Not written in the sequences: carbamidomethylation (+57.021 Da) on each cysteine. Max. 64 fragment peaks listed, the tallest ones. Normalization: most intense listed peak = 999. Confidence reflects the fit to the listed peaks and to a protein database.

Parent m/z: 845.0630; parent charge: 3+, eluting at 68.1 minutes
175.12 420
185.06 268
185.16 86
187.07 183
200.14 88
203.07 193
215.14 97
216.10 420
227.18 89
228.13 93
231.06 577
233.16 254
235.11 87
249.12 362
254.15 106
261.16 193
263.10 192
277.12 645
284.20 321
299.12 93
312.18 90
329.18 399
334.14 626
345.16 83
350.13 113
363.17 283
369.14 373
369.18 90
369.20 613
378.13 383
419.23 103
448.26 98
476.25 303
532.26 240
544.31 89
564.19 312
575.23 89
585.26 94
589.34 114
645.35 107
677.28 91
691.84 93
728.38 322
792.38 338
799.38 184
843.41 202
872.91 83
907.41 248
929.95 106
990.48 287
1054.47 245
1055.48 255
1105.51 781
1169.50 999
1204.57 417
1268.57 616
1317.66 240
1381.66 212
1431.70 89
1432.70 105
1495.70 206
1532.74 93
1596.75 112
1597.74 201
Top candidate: DDFEGILFTNLVDFDM(ox)LYGHR
Probability: 0.99
PTMs: oxidation on M16 | Molecular formula: C115H165N27O36S | Calculated mass: 2532.1631 Da | Precursor mass error: +1.6 ppm | Intensity explained: 70% | Source protein: Phosphopentomutase (deoB, A3DD83) | Residues: 268-288 | Order taken from the database: E4-G5, L7-F8
Peak identities: 175.12 = y1, 203.07 = a2, 231.06 = b2, 284.20 = int GIL, 312.18 = y2, 329.18 = int TNL, 334.14 = int FEG, 345.16 = int FTN-H2O, 350.13 = a3, 363.17 = int FTN, 369.20 = y3, 378.13 = b3, 476.25 = int LFTN, 532.26 = y4, 564.19 = b5, 645.35 = y5, 677.28 = b6, 728.38 = y6-CH4SO, 792.38 = y6, 843.41 = y7-CH4SO, 907.41 = y7, 990.48 = y8-CH4SO, 1054.47 = y8, 1055.48 = y8 13C, 1105.51 = y9-CH4SO, 1169.50 = y9, 1204.57 = y10-CH4SO, 1268.57 = y10, 1317.66 = y11-CH4SO, 1381.66 = y11, 1431.70 = y12-CH4SO, 1432.70 = y12-CH4SO 13C, 1495.70 = y12, 1532.74 = y13-CH4SO, 1596.75 = y13, 1597.74 = y13 13C

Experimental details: Cells separated from substrate by centrifugation, bead-beating lysis, SDS-PAGE with each lane cut into 16 slices, in-gel trypsin digestion, C18 desalting; nanoLC-MS/MS on Q Exactive, 90 min gradient, data-dependent top-10, label-free quantification. Sample conditions: organism: SEM1b microbial consortium (Ruminiclostridium thermocellum, Coprothermobacter proteolyticus, Methanothermobacter thermautotrophicus and others); material: cells from culture; medium: spruce cellulose medium; time: 13 h. The enzyme used for digestion was trypsin. The instrument was Q Exactive, and the fragmentation method was HCD.